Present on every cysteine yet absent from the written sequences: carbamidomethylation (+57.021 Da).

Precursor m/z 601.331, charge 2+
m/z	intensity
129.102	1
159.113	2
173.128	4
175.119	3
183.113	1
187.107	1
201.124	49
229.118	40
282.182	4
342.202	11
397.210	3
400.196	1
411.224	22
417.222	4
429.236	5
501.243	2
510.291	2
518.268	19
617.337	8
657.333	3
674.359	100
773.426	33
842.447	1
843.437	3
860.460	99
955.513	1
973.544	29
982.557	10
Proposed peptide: DIISVGVTNQR, probability 0.99
Modified residues: none
Calculated mass: 1200.6463 Da
Explained intensity: 95%
Backbone bonds with an ion: 8 of 10
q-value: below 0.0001
Species: Trichoplusia ni
Residues the ladder does not order: D1-I2, N9-Q10
Fragment assignments:
129.102	1	unassigned
159.113	2	int(SV-CO)
173.128	4	unassigned
175.119	3	y1
183.113	1	unassigned
187.107	1	int(SV)
201.124	49	a2
229.118	40	b2
282.182	4	unassigned
342.202	11	b3
397.210	3	unassigned
400.196	1	y3-NH3
411.224	22	b4-H2O
417.222	4	y3
429.236	5	b4
501.243	2	y4-NH3
510.291	2	b5-H2O
518.268	19	y4
617.337	8	y5
657.333	3	y6-NH3
674.359	100	y6
773.426	33	y7
842.447	1	y8-H2O
843.437	3	y8-NH3
860.460	99	y8
955.513	1	unassigned
973.544	29	y9
982.557	10	unassigned

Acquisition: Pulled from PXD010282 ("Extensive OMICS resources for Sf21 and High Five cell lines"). Species in the dataset: Spodoptera frugiperda and Trichoplusia ni. Sample conditions: strain: High Five; material: cells; extract: tryptic peptides, high pH reversed-phase prefractionated; method: MaxQuant Andromeda peak list, HCD FTMS. Protease used: trypsin. Fragment peaks have been charge-reduced to 1+ wherever their charge could be determined.